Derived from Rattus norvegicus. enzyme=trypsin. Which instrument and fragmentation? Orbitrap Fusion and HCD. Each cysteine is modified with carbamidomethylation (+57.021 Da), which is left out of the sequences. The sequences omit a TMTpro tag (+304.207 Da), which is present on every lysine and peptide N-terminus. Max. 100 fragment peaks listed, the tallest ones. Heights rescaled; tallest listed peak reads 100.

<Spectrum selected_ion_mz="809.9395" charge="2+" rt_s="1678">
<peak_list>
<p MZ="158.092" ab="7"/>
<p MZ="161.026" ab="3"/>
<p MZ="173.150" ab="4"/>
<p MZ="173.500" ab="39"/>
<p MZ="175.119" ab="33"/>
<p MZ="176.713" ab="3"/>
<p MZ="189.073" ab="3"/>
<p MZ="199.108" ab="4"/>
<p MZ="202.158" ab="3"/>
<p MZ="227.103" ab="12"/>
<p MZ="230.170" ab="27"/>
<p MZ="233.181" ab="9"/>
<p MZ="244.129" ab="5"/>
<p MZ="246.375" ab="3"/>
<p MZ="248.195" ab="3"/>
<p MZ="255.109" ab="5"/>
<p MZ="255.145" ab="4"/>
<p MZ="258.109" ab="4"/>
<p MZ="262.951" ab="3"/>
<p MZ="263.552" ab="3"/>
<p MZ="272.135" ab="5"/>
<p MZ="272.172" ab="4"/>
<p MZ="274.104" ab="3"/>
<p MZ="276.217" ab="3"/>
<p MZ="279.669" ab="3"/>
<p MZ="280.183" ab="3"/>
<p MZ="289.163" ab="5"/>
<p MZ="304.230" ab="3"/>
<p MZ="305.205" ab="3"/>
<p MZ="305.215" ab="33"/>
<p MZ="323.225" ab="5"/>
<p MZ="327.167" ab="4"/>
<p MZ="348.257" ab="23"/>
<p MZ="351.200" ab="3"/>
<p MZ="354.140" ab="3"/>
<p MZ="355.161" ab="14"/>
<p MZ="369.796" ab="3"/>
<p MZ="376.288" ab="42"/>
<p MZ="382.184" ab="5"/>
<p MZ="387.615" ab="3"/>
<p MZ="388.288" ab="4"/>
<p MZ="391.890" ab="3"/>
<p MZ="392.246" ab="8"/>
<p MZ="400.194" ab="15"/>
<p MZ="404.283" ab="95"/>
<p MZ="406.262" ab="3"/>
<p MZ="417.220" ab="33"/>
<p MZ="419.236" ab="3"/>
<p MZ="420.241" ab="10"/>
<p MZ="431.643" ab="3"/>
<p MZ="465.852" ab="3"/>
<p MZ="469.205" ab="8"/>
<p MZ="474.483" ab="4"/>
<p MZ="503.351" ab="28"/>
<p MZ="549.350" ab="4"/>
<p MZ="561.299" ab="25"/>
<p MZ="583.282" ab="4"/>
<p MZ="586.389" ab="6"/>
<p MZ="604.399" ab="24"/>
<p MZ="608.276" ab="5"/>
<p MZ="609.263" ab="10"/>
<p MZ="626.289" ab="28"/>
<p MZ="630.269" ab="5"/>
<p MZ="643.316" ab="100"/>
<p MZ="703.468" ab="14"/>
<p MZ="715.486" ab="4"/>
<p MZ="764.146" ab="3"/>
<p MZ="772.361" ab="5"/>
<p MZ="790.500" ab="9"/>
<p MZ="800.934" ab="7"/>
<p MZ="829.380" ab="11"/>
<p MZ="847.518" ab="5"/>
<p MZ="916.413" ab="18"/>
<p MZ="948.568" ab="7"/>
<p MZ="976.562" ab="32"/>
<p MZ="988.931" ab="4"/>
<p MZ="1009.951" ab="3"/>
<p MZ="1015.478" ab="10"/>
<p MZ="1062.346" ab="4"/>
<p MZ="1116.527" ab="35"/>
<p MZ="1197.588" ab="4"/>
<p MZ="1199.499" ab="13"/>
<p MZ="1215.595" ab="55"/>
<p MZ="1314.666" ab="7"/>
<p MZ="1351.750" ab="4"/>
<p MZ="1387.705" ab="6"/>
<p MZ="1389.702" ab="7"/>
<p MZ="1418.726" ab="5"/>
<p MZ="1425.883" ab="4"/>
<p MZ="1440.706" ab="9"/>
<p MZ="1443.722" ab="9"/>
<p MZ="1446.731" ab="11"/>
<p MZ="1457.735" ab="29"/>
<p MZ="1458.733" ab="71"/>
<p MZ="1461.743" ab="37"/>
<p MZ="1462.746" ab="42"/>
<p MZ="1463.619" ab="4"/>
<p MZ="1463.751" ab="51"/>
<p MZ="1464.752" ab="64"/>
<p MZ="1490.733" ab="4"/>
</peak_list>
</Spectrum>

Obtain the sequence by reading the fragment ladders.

From precursor m/z 809.9395 and charge 2+, the neutral mass comes to 1617.864 Da.

Reading from the C-terminal end, the y series starts at water plus a proton (19.018):
y1 175.119: +156.101 = R
y2 289.163: +114.044 = N
y3 417.220: +128.057 = Q
y5 643.316: +226.096 = a gap consistent with E + P
y6 772.361: +129.045 = E
y7 829.380: +57.019 = G
y8 916.413: +87.033 = S
y9 1015.478: +99.065 = V
y10 1116.527: +101.049 = T
y11 1215.595: +99.068 = V
Last y ion to MH+: 403.28 = V with the terminal +304.21

Stepping through the b ions from the N-terminus, beginning from a proton (1.007):
b1 404.283: +403.276 = V with the terminal +304.21
b2 503.351: +99.068 = V
b3 604.399: +101.048 = T
b4 703.468: +99.069 = V
b5 790.500: +87.032 = S
b6 847.518: +57.018 = G
b7 976.562: +129.044 = E

Combined: VVTVSGE<gap 226.096>QNR. These steps give only the mass of each gap.

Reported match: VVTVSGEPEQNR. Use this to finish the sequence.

226.096 Da is PE, whose residues add up to 226.095.
Its calculated mass is 1617.865 Da, and the precursor gives 1617.864.

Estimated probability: 99%
Fragment assignments: 643.316 (y5), 404.283 (b1), 1215.595 (y11), 376.288 (a1), 1116.527 (y10), 305.215 (intact tag), 417.220 (y3), 175.119 (y1), 976.562 (b7), 626.289 (y5-NH3), 503.351 (b2), 604.399 (b3), 916.413 (y8), 400.194 (y3-NH3), 703.468 (b4), 355.161 (int PEQ), 227.103 (int EP), 829.380 (y7), 1015.478 (y9), 790.500 (b5), 469.205 (int PEQN), 800.934 (precursor-H2O^2), 158.092 (y1-NH3), 948.568 (a7), 586.389 (b3-H2O), 244.129 (int VSG), 772.361 (y6), 847.518 (b6), 272.135 (y2-NH3), 289.163 (y2), 1197.588 (y11-H2O), 199.108 (int EP-CO), 258.109 (int EQ), 274.104 (int SGE)